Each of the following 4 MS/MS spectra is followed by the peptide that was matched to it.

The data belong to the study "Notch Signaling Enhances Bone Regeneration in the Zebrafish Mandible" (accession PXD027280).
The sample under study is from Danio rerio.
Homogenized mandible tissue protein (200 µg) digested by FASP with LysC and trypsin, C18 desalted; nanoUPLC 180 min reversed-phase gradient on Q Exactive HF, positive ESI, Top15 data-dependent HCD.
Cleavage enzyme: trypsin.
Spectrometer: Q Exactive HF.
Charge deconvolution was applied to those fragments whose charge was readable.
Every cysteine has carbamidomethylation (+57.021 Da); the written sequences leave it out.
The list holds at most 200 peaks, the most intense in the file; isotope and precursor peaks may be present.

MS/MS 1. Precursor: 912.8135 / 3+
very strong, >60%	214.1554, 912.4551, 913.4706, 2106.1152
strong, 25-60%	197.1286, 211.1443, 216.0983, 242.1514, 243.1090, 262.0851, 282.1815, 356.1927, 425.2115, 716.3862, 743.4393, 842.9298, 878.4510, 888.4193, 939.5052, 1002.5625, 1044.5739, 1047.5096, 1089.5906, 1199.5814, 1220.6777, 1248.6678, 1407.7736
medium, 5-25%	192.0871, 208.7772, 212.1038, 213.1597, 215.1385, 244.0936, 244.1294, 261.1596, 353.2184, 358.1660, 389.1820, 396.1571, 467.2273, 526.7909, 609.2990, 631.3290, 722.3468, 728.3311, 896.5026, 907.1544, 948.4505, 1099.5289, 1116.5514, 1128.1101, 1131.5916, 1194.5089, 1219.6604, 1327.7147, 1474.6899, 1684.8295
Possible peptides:
- QINQFDLSGNVITSPEHLPTLWVK [strong, 90%]
Modified residues: none
Calculated monoisotopic mass: 2735.4283 Da
Neutral mass: 2735.419 Da
Matched peaks:
  214.1554 a2+
  242.1514 b2+
  356.1927 b3+
  467.2273 b4-NH3+
  631.3290 b5+
  728.3311 b6-H2O+
  743.4393 y6+
  907.1544 p-NH3+++
  939.5052 y17++
  1044.5739 y19-H2O++
  1099.5289 b10-H2O+
  1199.5814 b11-NH3+
  1219.6604 y10+
  1407.7736 y12+
  2106.1152 y19+

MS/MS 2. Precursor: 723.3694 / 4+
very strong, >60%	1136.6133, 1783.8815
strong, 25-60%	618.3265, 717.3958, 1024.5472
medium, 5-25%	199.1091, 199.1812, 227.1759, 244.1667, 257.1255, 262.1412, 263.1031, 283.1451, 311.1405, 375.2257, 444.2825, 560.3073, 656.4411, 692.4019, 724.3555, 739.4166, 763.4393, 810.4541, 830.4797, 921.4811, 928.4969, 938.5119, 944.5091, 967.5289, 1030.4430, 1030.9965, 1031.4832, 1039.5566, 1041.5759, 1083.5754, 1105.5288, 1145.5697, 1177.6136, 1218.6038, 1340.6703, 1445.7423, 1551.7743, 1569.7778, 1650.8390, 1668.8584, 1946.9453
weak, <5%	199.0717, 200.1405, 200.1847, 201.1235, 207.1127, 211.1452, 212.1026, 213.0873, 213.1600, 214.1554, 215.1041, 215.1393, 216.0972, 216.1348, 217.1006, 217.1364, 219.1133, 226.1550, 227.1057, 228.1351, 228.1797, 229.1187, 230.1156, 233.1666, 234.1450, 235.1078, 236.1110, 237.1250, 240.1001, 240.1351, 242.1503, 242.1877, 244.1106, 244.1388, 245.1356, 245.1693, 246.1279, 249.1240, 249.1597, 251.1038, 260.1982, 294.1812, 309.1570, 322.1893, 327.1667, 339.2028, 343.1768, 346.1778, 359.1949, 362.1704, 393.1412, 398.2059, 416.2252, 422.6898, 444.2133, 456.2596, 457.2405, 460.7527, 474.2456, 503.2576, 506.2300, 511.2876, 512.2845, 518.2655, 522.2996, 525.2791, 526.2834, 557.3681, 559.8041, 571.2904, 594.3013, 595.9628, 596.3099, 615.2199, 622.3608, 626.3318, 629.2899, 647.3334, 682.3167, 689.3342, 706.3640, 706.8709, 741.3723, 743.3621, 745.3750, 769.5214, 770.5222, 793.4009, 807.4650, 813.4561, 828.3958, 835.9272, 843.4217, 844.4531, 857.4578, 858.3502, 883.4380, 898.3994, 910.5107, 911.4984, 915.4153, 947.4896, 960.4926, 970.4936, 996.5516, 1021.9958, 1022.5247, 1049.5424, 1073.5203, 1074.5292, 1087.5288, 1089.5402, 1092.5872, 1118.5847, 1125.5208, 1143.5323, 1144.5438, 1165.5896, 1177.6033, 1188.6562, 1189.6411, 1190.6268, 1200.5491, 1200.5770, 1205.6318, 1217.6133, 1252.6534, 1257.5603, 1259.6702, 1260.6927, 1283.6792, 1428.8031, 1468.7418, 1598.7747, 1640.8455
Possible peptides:
- GKAEAHFSLVHYAGTVDYNIVGWLDK [very strong, 99%]
Modified residues: none
Calculated monoisotopic mass: 2889.4450 Da
Neutral mass: 2889.448 Da
Matched peaks:
  212.1026 AGT-H2O internal
  230.1156 AGT internal
  240.1351 b3-NH3+
  262.1412 y2+
  343.1768 VGW internal
  359.1949 y6++
  375.2257 y3+
  393.1412 DYN internal
  456.2596 IVGW internal
  457.2405 b5+
  506.2300 DYNI internal
  594.3013 b6+
  618.3265 y5+
  706.3640 b13++
  706.8709 b13++ M+1
  717.3958 y6+
  741.3723 b7+
  813.4561 y7-NH3+
  828.3958 b8+
  830.4797 y7+
  883.4380 b17-H2O++
  944.5091 y8+
  1021.9958 b19-H2O++
  1030.9965 b19++
  1087.5288 b20++
  1165.5896 b22++
  1177.6136 b11+
  1217.6133 y21++
  1340.6703 b12+
  1445.7423 p++
  1468.7418 b14+
  1551.7743 b15-H2O+
  1569.7778 b15+
  1650.8390 b16-H2O+
  1668.8584 b16+
  1783.8815 b17+
  1946.9453 b18+

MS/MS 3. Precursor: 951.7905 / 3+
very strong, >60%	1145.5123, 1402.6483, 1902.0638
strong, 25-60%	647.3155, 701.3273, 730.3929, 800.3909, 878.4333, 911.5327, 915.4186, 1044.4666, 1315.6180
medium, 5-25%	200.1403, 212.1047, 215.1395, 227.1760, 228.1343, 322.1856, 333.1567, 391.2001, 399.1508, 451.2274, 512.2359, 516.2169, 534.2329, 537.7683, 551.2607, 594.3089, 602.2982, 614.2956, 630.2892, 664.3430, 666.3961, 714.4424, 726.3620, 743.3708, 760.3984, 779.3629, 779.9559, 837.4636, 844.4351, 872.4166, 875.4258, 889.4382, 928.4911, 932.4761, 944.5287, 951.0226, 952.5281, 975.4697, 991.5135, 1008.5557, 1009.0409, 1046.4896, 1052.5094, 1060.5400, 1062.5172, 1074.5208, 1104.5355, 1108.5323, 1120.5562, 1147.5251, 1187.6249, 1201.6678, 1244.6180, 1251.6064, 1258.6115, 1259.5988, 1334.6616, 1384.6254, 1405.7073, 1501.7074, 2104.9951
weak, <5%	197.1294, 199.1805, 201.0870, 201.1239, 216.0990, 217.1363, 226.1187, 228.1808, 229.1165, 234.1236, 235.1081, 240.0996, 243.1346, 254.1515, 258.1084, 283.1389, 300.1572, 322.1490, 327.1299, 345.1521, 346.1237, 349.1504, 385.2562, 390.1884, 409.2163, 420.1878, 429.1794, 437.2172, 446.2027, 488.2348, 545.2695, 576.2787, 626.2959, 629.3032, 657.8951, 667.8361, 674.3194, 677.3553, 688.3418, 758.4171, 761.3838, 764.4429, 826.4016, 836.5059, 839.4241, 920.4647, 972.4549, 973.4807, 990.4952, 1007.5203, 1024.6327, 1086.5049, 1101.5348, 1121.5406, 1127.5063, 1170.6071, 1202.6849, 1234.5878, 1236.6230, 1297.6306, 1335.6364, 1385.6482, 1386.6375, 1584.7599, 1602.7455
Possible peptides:
- ANFSNILETNFTVSGLTEDVSYEFR [very strong, 99%]
Modified residues: none
Calculated monoisotopic mass: 2852.3505 Da
Neutral mass: 2852.350 Da
Matched peaks:
  197.1294 LT-H2O internal
  199.1805 IL-CO internal
  200.1403 NI-CO internal
  201.1239 TV internal
  215.1395 LT internal
  216.0990 TN internal
  226.1187 y3++
  227.1760 IL internal
  228.1343 NI internal
  228.1808 IL internal M+1
  235.1081 FS internal
  243.1346 LE internal
  322.1856 y2+
  333.1567 b3+
  346.1237 TED internal
  349.1504 NFS internal
  420.1878 b4+
  451.2274 y3+
  516.2169 b5-H2O+
  534.2329 b5+
  614.2956 y4+
  629.3032 b6-H2O+
  630.2892 b6-NH3+
  647.3155 b6+
  701.3273 y5+
  743.3708 b7-NH3+
  760.3984 b7+
  800.3909 y6+
  872.4166 b8-NH3+
  875.4258 y15++
  889.4382 b8+
  915.4186 y7+
  973.4807 b9-NH3+
  990.4952 b9+
  1044.4666 y8+
  1086.5049 b10-H2O+
  1104.5355 b10+
  1127.5063 y9-H2O+
  1145.5123 y9+
  1234.5878 b11-NH3+
  1251.6064 b11+
  1258.6115 y10+
  1297.6306 y11-H2O+
  1315.6180 y11+
  1334.6616 y23++
  1335.6364 b12-NH3+
  1384.6254 y12-H2O+
  1385.6482 y12-NH3+
  1402.6483 y12+
  1501.7074 y13+
  1584.7599 y14-H2O+
  1602.7455 y14+

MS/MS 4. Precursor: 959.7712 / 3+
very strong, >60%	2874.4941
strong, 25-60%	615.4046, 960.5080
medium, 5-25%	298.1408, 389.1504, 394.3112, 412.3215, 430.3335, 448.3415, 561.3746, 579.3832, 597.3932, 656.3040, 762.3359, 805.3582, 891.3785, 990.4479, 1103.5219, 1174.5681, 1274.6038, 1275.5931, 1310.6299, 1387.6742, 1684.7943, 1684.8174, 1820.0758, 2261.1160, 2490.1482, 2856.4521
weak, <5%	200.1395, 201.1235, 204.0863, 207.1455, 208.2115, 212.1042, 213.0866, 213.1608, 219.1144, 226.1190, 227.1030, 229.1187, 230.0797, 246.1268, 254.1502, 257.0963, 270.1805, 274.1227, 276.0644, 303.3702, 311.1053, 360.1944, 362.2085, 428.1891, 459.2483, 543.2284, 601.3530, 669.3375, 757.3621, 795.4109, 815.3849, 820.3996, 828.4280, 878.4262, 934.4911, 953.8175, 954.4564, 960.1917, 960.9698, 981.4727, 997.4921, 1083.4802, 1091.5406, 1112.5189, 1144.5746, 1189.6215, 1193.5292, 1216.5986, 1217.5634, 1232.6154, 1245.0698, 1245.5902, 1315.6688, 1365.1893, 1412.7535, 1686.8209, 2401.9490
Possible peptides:
- ICDPGLTCFEPEALGNLVEGMDFHR [very strong, 99%]
Modified residues: only the fixed ones
Calculated monoisotopic mass: 2876.2932 Da
Neutral mass: 2876.292 Da
Matched peaks:
  246.1268 a2+
  274.1227 b2+
  298.1408 PEA internal
  389.1504 b3+
  459.2483 y3+
  543.2284 b5+
  656.3040 b6+
  757.3621 b7+
  762.3359 y6+
  891.3785 y7+
  990.4479 y8+
  1103.5219 y9+
  1217.5634 y10+
  1245.0698 y22++
  1274.6038 y11+
  1387.6742 y12+
  1684.8174 y15+